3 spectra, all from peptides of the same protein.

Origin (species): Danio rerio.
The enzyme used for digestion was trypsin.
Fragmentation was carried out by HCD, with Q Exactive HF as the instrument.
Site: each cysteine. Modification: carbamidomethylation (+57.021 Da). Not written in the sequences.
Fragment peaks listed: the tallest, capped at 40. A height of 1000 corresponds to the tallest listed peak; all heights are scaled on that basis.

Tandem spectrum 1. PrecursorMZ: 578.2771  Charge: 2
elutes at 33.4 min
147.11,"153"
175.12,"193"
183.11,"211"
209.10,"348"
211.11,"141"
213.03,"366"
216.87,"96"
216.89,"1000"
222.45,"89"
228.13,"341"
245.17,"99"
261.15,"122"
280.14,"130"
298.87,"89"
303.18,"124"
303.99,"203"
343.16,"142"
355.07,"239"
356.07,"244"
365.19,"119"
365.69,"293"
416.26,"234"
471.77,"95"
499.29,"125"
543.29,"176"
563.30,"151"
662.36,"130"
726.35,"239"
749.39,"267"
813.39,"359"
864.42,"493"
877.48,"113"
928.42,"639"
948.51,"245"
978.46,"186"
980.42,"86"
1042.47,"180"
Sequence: LNDSYM[Oxidation]LQR
Probability: 99%
Fragment annotation: y7 928.42, y7-CH4SO 864.42, y6 813.39, b2 228.13, y6-CH4SO 749.39, y5 726.35, y3 416.26, y1 175.12, y8-CH4SO 978.46, y8 1042.47, y4 563.30, b3 343.16, b2-NH3 211.11, y5-CH4SO 662.36, y2 303.18

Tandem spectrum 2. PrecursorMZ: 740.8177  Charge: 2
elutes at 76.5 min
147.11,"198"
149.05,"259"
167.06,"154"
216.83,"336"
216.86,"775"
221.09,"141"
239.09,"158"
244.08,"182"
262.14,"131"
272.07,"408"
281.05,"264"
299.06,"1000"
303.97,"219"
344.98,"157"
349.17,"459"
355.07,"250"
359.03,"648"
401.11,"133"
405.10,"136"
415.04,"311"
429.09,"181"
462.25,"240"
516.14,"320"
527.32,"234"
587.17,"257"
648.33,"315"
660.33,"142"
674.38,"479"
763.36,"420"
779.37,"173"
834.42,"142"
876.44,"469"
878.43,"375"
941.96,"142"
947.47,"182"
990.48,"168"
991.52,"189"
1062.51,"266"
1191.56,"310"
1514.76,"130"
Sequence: ECEDALDWISDK
Probability: 99%
Fragment annotation: y7 876.44, y3 349.17, y6 763.36, b2-H2O 272.07, b4-H2O 516.14, y5 648.33, y10 1191.56, y9 1062.51, b5-H2O 587.17, y4 462.25, y1 147.11, y8 947.47, int. CED 405.10, b3-H2O 401.11, y2 262.14

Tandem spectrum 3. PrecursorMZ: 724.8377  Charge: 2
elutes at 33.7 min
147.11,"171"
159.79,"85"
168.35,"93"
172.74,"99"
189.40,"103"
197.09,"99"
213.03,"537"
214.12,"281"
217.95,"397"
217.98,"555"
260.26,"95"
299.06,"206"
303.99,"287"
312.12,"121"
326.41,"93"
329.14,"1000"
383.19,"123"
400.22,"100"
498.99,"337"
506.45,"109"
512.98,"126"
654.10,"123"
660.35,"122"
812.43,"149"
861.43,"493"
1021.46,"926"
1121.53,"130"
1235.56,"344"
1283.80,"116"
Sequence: VNDVCSNGDELVK
Probability: 99%
Fragment annotation: b3 329.14, y9 1021.46, y8 861.43, y11 1235.56, b2 214.12, y1 147.11, y6 660.35, b3-NH3 312.12, b2-NH3 197.09

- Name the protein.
  Spectrin alpha chain, non-erythrocytic 1 (sptan1, A0A8M9PQF2).